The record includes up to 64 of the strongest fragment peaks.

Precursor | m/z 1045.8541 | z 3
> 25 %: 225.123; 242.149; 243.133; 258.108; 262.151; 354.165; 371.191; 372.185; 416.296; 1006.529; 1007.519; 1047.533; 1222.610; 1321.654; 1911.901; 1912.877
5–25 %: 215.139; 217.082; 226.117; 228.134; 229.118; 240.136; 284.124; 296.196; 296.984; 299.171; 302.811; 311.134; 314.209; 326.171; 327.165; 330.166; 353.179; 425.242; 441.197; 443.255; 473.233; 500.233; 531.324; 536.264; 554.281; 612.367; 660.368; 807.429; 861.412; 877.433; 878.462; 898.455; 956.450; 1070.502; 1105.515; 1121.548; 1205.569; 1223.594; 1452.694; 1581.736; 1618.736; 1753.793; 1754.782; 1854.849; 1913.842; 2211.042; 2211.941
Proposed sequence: LQELESLIANLGTGDEMVTDQAFEDRLK, probability 0.99
Modified residues: none
Molecular formula: C134H219N35O49S
Monoisotopic mass: 3134.5442 Da
Precursor error: -1.2 ppm
Intensity explained: 66%
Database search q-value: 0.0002
Protein match: Laminin subunit gamma-1 (LAMC1, P11047)
Location: 1049-1076
Labelled peaks: 416.30 y3; 531.32 y4; 660.37 y5; 807.43 y6; 878.46 y7; 1006.53 y8; 1121.55 y9; 1222.61 y10; 1321.65 y11; 1452.69 y12; 1581.74 y13; 1753.79 y15; 1854.85 y16; 1911.90 y17; 956.45 y17^2; 1105.52 y20^2; 242.15 b2; 371.19 b3; 1205.57 y10-NH3; 225.12 b2-NH3; 353.18 b3-H2O; 354.17 b3-NH3; 215.14 int. EL-CO; 217.08 int. ES; 228.13 int. NL; 243.13 int. EL; 258.11 int. QE; 296.20 int. SLI-H2O; 299.17 int. IAN; 314.21 int. SLI; 330.17 int. LES; 500.23 int. QELE; 1754.78 y15 M+1

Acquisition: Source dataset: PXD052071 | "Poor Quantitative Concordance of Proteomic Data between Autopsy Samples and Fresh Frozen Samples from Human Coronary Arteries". Biological source: Homo sapiens. Recorded for this sample: material: left anterior descending coronary artery, proximal segment. Peptides were produced with trypsin as the protease. Instrument and fragmentation method: Q Exactive HF, HCD.